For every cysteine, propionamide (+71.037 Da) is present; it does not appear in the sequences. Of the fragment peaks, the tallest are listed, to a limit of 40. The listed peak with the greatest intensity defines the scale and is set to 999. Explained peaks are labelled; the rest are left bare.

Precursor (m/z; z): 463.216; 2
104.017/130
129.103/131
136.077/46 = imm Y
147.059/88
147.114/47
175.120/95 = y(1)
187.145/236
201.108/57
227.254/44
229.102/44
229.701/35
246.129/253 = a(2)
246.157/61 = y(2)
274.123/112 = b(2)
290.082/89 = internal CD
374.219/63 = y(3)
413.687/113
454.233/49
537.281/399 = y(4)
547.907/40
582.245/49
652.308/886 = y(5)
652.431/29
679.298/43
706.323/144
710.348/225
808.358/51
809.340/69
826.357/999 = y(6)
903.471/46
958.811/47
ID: VCDYQAR
Match confidence: 0.99
PTMs: only the fixed ones
Formula: C38H60N12O13S
Matched intensity: 64%
Bond coverage: 6 of 6
Precursor neutral mass: 924.417 Da

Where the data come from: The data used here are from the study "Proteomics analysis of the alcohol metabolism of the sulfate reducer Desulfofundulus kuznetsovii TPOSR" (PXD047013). Source organism: Desulfofundulus sp. TPOSR. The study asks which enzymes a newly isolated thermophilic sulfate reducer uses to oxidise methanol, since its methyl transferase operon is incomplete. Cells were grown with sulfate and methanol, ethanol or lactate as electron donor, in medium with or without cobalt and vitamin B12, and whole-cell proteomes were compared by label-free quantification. Conditions of this sample: strain: TPOSR (DSM 110707); genome: GCF_011393055.1; material: cells; treatment: lactate (20 mM) as electron donor; time: mid-exponential phase. The peptides result from digestion with trypsin. Fragment spectra were generated by HCD and measured on Orbitrap Exploris 480.